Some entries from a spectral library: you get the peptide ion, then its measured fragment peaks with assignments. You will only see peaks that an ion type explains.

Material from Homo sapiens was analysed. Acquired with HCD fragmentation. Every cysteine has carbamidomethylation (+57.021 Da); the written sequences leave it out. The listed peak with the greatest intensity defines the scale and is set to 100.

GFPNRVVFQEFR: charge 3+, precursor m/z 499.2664
101.072 : 3 = imm(Q), 102.055 : 3 = imm(E), 112.087 : 1 = imm(R-17),
120.081 : 57 = imm(F), 158.093 : 2 = y1-17, 175.119 : 7 = y1,
177.102 : 58 = a2, 205.097 : 9 = b2, 212.103 : 1 = int. PN,
305.162 : 1 = y2-17, 322.188 : 14 = y2, 363.684 : 2 = y5^2+,
368.204 : 3 = int. PNR, 431.235 : 17 = y10^3+, 450.246 : 1 = b8-18^2+,
451.230 : 6 = y3, 467.275 : 3 = int. PNRV, 540.802 : 2 = y8^2+,
562.264 : 3 = y4-17, 566.341 : 6 = int. PNRVV, 579.288 : 7 = y4,
589.309 : 2 = y9-17^2+, 597.824 : 10 = y9^2+, 637.836 : 5 = y10-17^2+,
646.349 : 100 = y10^2+, 713.411 : 3 = int. PNRVVF, 726.358 : 10 = y5,
770.431 : 1 = b7, 825.424 : 3 = y6, 924.497 : 2 = y7
Assignment confidence: 99%

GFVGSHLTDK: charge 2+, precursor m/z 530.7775
110.072 : 10 = imm(H), 120.081 : 71 = imm(F), 129.103 : 17 = y1-18,
130.087 : 10 = y1-17, 147.113 : 16 = y1, 157.098 : 2 = int. VG,
177.103 : 88 = a2, 197.129 : 4 = int. LT-18, 205.098 : 50 = b2,
215.140 : 2 = int. LT, 225.098 : 2 = int. SH, 251.152 : 3 = int. HL,
262.140 : 7 = y2, 282.121 : 12 = int. GSH, 304.167 : 2 = b3,
333.190 : 12 = a4, 338.180 : 2 = int. SHL, 350.685 : 2 = y6^2+,
361.187 : 2 = b4, 363.189 : 18 = y3, 379.197 : 12 = y7^2+,
381.189 : 2 = int. VGSH, 395.204 : 12 = int. GSHL, 419.725 : 6 = y8-18^2+,
428.731 : 37 = y8^2+, 476.271 : 14 = y4, 502.271 : 3 = y9^2+,
595.324 : 6 = y5-18, 613.333 : 11 = y5, 700.366 : 15 = y6,
739.376 : 14 = y7-18, 757.385 : 100 = y7, 838.440 : 6 = y8-18,
856.454 : 51 = y8, 914.447 : 5 = b9
Assignment confidence: 99%

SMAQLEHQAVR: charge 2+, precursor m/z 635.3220
110.071 : 3 = imm(H), 175.119 : 33 = y1, 191.085 : 60 = a2,
200.103 : 25 = int. AQ, 219.080 : 70 = b2, 274.187 : 8 = y2,
290.116 : 25 = b3, 305.674 : 3 = y5^2+, 313.185 : 5 = int. AQL,
331.143 : 3 = int. MAQ, 345.224 : 23 = y3, 361.188 : 2 = y6-18^2+,
400.162 : 3 = b4-18, 418.176 : 22 = b4, 426.737 : 9 = y7^2+,
456.260 : 2 = y4-17, 473.284 : 29 = y4, 481.761 : 19 = y8-18^2+,
482.256 : 31 = y8-17^2+, 490.768 : 11 = y8^2+, 513.249 : 2 = b5-18,
514.231 : 5 = b5-17, 517.775 : 3 = y9-17^2+, 526.285 : 74 = y9^2+,
531.258 : 9 = b5, 591.805 : 14 = y10^2+, 610.341 : 85 = y5,
626.320 : 9 = precursor-18^2+, 626.812 : 18 = precursor-17^2+, 660.307 : 2 = b6,
721.371 : 6 = y6-18, 722.364 : 4 = y6-17, 739.383 : 100 = y6,
769.364 : 2 = a7, 797.363 : 6 = b7, 852.466 : 97 = y7,
925.422 : 9 = b8, 962.512 : 6 = y8-18, 963.502 : 12 = y8-17,
980.527 : 40 = y8, 996.459 : 9 = b9, 1034.534 : 6 = y9-17,
1051.561 : 53 = y9, 1095.518 : 8 = b10
Assignment confidence: 99%